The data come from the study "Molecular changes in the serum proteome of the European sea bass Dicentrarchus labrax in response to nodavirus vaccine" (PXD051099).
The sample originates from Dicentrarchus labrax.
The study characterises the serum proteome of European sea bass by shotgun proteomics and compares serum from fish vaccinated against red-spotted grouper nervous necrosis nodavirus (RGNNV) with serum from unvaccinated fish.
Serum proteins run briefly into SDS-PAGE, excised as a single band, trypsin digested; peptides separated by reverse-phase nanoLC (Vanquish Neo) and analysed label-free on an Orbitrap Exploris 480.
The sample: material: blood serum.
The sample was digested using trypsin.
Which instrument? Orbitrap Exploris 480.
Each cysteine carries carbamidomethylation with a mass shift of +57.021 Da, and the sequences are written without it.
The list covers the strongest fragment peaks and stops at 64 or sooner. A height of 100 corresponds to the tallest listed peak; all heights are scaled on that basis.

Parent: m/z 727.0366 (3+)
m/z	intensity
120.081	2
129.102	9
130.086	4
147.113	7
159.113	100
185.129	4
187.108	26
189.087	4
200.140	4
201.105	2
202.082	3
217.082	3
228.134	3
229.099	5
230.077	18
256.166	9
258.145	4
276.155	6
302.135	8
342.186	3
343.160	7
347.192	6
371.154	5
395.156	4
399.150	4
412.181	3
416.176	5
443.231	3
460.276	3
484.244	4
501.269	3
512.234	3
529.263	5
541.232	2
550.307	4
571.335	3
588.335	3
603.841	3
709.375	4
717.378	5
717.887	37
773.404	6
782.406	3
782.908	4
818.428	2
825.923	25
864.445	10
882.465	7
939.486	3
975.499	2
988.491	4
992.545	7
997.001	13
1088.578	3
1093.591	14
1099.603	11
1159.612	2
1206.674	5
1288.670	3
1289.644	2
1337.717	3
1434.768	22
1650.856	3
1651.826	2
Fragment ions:
- 147.113: y1 +K
- 276.155: y2 +E
- 347.192: y3 +A
- 460.276: y4 +L
- 588.335: y5 +Q
- 717.378: y6 +E
- 864.445: y7 +F
- 992.545: y8 +K
- 1093.591: y9 +T
- 1206.674: y10 +L
- 603.841: y10(2+)
- 1337.717: y11 +M
- 1434.768: y12 +P
- 717.887: y12(2+)
- 782.406: y13(2+) +E
- 825.923: y14(2+) +S
- 882.465: y15(2+) +L
- 939.486: y16(2+) +N
- 997.001: y17(2+) +D
- 187.108: b2 +SV
- 302.135: b3 +D
- 416.176: b4 +N
- 529.263: b5 +L
- 129.102: y1-18
- 130.086: y1-17
- 258.145: y2-18
- 709.375: y12-17(2+)
- 773.404: y13-18(2+)
- 988.491: y17-17(2+)
- 399.150: b4-17
- 512.234: b5-17
- 159.113: a2
- 501.269: a5
- 185.129: int LA
- 189.087: int SE-28
- 200.140: int NL-28
- 201.105: int PM-28
- 202.082: int DN-28
- 217.082: int SE
- 228.134: int NL
- 229.099: int PM
- 230.077: int DN
- 342.186: int PML
- 343.160: int DNL
- 443.231: int PMLT
- 120.081: imm. F
- 782.908: y13(2+)+i
ID: SVDNLSEPMLTKFEQLAEK
P(correct): 99%
Molecular formula: C95H155N23O33S
Calculated monoisotopic mass: 2178.0878 Da
Intensity explained: 87%
Backbone bonds with an ion: 17 of 18
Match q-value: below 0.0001